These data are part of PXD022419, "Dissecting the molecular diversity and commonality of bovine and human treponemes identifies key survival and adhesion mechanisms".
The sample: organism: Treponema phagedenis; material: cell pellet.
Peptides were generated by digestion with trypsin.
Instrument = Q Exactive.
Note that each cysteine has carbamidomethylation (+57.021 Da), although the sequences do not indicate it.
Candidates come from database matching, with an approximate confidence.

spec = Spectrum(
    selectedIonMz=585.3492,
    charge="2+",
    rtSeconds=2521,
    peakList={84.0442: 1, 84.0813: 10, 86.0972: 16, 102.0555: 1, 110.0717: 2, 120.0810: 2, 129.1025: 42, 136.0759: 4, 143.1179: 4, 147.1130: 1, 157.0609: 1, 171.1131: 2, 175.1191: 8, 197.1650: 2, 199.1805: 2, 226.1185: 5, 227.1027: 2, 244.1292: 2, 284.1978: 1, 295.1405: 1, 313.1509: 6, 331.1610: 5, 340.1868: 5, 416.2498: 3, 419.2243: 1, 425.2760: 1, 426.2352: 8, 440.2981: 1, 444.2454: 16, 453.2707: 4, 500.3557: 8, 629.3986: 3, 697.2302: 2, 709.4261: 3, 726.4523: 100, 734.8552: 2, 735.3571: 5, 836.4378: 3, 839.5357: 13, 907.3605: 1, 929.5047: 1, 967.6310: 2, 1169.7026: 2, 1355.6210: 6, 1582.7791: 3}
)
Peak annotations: 175.1191 -> y1 +R; 500.3557 -> y4 +LIV; 629.3986 -> y5 +E; 726.4523 -> y6 +P; 839.5357 -> y7 +I; 967.6310 -> y8 +K; 331.1610 -> b3 +SDK; 444.2454 -> b4 +I; 709.4261 -> y6-NH3; 313.1509 -> b3-H2O; 426.2352 -> b4-H2O; 416.2498 -> a4; 227.1027 -> internal-PE; 244.1292 -> internal-DK; 340.1868 -> internal-IPE; 453.2707 -> internal-IPEL; 84.0442 -> imm. E-H2O; 84.0813 -> imm. K-NH3; 86.0972 -> imm. L/I; 102.0555 -> imm. E
Rank 1: SDKIPELIVR (prob. 99%)
PTMs: none
Calculated mass: 1168.6816 Da
Precursor error: +1.9 ppm
Bond coverage: 6 of 9
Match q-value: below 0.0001
Precursor neutral mass: 1168.684 Da
Order taken from the database: S1-D2, L7-V9